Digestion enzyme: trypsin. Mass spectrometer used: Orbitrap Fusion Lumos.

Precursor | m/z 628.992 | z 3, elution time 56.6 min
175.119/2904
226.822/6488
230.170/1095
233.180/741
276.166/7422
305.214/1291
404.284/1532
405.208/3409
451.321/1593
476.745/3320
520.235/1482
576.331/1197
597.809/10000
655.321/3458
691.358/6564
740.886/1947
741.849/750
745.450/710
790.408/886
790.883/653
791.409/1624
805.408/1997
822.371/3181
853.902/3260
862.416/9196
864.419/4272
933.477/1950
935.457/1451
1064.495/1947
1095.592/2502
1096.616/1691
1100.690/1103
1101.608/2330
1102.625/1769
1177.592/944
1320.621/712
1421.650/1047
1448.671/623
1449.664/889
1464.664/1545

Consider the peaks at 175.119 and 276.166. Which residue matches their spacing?
The residue mass of threonine (T) is 101.048, which matches the gap of 101.047.

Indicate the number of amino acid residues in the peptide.
13 residues long.

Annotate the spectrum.
mz,ion
175.119,y1+
276.166,y2+
405.208,y3+
520.235,y4+
476.745,y7++
597.809,y9++
655.321,y10++
404.284,b1+
576.331,b3+
691.358,b4+
933.477,b6+
740.886,b10++
805.408,b11++
822.371,y6-NH3+
935.457,y7-NH3+
1064.495,y8-NH3+
1177.592,y9-NH3+
1464.664,y12-NH3+
305.214,tag ion

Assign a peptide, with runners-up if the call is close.
(+304.21)-VGDDIEIYRDETR (99%)